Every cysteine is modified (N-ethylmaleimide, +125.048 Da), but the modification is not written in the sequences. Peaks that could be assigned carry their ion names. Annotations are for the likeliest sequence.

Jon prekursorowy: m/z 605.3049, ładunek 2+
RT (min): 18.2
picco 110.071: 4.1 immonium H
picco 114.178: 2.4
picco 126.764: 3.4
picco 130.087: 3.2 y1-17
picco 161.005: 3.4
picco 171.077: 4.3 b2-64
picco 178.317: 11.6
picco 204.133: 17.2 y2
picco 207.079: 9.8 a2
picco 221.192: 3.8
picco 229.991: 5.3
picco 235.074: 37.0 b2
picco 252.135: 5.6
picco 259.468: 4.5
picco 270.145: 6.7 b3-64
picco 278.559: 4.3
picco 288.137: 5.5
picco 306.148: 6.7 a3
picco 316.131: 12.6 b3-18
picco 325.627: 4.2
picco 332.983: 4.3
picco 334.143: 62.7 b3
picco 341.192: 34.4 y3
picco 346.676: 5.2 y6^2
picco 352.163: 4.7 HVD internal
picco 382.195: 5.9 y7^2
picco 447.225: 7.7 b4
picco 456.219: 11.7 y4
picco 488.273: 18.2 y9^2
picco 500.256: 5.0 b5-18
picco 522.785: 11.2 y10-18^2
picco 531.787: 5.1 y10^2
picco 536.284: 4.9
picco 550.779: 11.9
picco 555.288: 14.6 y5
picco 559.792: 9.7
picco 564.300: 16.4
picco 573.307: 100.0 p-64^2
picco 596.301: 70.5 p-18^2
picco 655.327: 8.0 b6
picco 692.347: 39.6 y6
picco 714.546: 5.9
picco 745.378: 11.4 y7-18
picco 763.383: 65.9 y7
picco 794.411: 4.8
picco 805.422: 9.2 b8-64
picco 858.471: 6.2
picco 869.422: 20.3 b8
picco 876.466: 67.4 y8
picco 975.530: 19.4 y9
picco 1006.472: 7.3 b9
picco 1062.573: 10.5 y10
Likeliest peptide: M[Oxidation]SVIAHVDHGK, confident, 99%
Theoretical neutral mass: 1208.5972 Da
Mass error: -1.6 ppm
Backbone bonds with an ion: 9 of 10
Measured neutral mass: 1208.595 Da
Order not fixed by the main ion series: G10-K11

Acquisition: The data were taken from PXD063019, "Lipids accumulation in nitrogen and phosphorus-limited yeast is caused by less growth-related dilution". Organisms in this study: Yarrowia lipolytica and Rhodotorula toruloides. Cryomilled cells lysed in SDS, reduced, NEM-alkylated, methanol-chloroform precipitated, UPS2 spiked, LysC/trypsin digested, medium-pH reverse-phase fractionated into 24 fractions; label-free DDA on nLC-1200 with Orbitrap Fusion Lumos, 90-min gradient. Conditions of this sample: strain: IFO0880; material: cells; method: label-free data-dependent acquisition, Orbitrap Fusion Lumos. Proteins were subjected to digestion with trypsin. Tandem mass spectra were obtained by HCD.